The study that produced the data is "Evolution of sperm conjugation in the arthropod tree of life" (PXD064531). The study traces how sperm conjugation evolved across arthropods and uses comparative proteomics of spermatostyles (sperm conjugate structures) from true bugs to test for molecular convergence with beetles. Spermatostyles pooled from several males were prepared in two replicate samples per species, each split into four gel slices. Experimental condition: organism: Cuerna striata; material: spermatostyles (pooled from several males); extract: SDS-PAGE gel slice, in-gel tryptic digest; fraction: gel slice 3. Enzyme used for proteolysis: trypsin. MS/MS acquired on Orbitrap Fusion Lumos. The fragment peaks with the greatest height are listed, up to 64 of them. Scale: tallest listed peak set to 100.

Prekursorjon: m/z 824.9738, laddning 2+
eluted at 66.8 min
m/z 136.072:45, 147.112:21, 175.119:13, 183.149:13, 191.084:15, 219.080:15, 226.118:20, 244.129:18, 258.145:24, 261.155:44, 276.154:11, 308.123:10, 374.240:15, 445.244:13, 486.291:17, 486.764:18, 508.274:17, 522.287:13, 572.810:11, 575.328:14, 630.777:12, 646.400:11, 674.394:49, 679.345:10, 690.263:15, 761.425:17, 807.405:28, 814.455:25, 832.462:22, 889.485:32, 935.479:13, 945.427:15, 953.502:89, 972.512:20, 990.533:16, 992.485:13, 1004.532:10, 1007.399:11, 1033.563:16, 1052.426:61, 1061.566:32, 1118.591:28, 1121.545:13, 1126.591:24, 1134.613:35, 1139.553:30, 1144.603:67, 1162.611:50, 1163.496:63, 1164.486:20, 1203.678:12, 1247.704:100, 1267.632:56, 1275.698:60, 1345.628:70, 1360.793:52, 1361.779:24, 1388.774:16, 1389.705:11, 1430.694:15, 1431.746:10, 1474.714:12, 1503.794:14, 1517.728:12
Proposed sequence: RAAYLVSAGTATLINK [confident]
Chemical formula: C73H125N21O22
Calculated mass: 1647.9308 Da
Cleavages seen: 11 of 15
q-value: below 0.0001
Precursor neutral mass: 1647.933 Da
Labelled peaks: 1247.704 [a13+]; 1144.603 [b12-H2O+]; 1275.698 [b13+]; 1360.793 [a14+]; 1162.611 [b12+]; 674.394 [b6+]; 136.072 [immonium Y]; 261.155 [y2+]; 1134.613 [a12+]; 1061.566 [b11+]; 889.485 [b9+]; 814.455 [b8-H2O+]; 258.145 [internal-VSA]; 832.462 [b8+]; 147.112 [y1+]; 972.512 [b10-H2O+]; 486.764 [b10-H2O++]; 244.129 [y2-NH3+]; 761.425 [b7+]; 1388.774 [b14+]; 990.533 [b10+]; 374.240 [y3+]; 575.328 [b5+]; 445.244 [b9++]; 522.287 [b11-H2O++]; 646.400 [a6+]; 572.810 [b12-H2O++]